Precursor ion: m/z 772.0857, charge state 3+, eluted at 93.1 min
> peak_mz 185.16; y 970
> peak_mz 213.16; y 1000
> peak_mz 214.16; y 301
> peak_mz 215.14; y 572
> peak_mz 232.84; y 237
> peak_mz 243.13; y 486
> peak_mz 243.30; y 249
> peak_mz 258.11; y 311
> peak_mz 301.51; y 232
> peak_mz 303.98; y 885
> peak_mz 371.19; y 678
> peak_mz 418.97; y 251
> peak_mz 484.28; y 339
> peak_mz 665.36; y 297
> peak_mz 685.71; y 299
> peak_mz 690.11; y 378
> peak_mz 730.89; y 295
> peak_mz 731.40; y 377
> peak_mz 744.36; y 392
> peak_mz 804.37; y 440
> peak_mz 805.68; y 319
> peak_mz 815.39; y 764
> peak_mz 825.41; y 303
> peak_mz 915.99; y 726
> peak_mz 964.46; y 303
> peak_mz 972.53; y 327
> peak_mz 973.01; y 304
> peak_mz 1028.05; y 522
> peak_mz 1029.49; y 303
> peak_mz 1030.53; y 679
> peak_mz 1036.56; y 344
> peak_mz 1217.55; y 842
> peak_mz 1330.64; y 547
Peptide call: IEQLEQLLEENHQIISHIK, very likely, 90%
PTMs: none
Chemical formula: C102H168N28O33
Monoisotopic mass: 2313.2329 Da
Error: +1.0 ppm
Intensity explained: 32%
Backbone bonds with an ion: 6 of 18
Protein's organism: Danio rerio
Explained peaks: y12^2+ = 730.89; y16^2+ = 972.53; y17^2+ = 1036.56; b2 = 243.13; b3 = 371.19; b4 = 484.28; b15^2+ = 915.99; b17^2+ = 1028.05; y11-H2O^2+ = 665.36; a2 = 215.14; y12^2+ isotope = 731.40

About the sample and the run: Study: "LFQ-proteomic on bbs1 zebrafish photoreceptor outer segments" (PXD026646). Taxon: Danio rerio. Experimental condition: material: photoreceptor outer segments (retina); genotype: bbs1 knockout; time: adult, 5 months; extract: sucrose gradient enriched outer segments. The peptides result from digestion with trypsin. The spectra come from Q Exactive HF, and fragmentation was by HCD.